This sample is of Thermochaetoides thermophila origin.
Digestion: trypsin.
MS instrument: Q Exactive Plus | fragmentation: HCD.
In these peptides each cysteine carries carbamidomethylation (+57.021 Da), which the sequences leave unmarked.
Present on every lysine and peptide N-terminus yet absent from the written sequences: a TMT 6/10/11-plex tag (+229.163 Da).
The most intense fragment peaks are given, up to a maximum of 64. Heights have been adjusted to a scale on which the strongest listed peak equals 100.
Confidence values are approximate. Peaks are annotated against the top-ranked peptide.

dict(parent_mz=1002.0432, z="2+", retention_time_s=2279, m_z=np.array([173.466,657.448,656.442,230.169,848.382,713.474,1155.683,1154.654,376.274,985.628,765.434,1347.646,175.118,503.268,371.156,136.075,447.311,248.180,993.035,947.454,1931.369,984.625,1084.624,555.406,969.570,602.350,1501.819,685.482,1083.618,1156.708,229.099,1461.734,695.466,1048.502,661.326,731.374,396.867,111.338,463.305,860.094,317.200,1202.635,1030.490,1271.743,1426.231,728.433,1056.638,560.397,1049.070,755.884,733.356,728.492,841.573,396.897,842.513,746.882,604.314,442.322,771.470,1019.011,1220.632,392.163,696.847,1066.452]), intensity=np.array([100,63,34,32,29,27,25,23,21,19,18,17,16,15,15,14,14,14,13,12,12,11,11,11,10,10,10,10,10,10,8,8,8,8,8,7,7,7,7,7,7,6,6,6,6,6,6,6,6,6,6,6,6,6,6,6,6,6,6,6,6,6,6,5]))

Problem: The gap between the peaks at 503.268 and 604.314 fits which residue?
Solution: The separation is 101.046, consistent with threonine (T) at residue mass 101.048.

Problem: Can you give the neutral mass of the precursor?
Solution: 2002.072 Da, calculated as (m/z − 1.00728) × 2.

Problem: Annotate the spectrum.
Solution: 175.118 (y1+), 230.169 (whole tag), 317.200 (b1+), 503.268 (b3+), 604.314 (b4+), 656.442 (y6+), 733.356 (b5+), 771.470 (y7+), 842.513 (y8+), 848.382 (b6+), 947.454 (b7+), 993.035 (p-H2O++), 1030.490 (b8-H2O+), 1048.502 (b8+), 1056.638 (y10+), 1347.646 (b11+)

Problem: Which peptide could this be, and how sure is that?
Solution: SGETEDVTIADIVVGIR - 0.99

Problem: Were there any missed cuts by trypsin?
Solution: It has none.

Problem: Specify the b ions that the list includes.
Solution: b1, b3, b4, b5, b6, b7, b8 and b11.

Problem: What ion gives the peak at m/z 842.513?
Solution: m/z 842.513 is labelled y8+, which refers to the last 8 residues (ADIVVGIR), charge 1+.